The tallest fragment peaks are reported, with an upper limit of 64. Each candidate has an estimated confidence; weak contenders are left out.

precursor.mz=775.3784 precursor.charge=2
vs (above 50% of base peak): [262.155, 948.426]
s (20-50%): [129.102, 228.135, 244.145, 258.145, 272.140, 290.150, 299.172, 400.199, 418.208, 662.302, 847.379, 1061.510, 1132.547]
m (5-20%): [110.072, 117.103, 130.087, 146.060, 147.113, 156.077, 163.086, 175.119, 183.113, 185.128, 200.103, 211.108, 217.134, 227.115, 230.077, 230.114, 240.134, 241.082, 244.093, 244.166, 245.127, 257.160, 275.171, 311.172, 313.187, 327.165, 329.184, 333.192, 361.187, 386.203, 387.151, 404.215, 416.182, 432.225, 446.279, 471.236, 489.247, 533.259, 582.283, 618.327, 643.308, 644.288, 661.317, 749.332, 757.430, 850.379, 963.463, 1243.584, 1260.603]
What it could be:
- W[+3.9949]VQALTADQEEQK	high, 85%
- other	very low, 15%
Calculated mass: 1548.7420 Da
Precursor error: +0.2 ppm
Share of listed intensity explained: 68%
From protein: SFRICE_036967 (SFRICE_036967, A0A2H1UZZ3)
Taxon: Spodoptera frugiperda
Order taken from the database: W1-V2, A7-D8
Interpreted peaks: 129.10 y1-H2O, 130.09 y1-NH3, 147.11 y1, 163.09 a1, 185.13 int(AL), 200.10 int(QA), 228.14 int(VQ), 244.09 int(DQ), 257.16 y2-H2O, 258.15 y2-NH3, 262.16 a2, 272.14 b2-H2O, 275.17 y2, 290.15 b2, 299.17 int(VQA), 313.19 int(QAL), 386.20 y3-H2O, 387.15 int(QEE), 400.20 b3-H2O, 404.22 y3, 418.21 b3, 471.24 b4-H2O, 489.25 b4, 533.26 y4, 643.31 y5-H2O, 644.29 y5-NH3, 661.32 y5, 847.38 y7, 948.43 y8, 1061.51 y9, 1132.55 y10, 1243.58 y11-NH3, 1260.60 y11

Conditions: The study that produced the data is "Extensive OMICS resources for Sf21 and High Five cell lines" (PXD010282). Species listed for the study: Spodoptera frugiperda and Trichoplusia ni. Recorded for this sample: strain: Sf21; material: cells; extract: tryptic peptides, high pH reversed-phase prefractionated; method: MaxQuant Andromeda peak list, HCD FTMS. The protease here was trypsin. Fragments with a clear isotope pattern were recalculated as singly charged ions.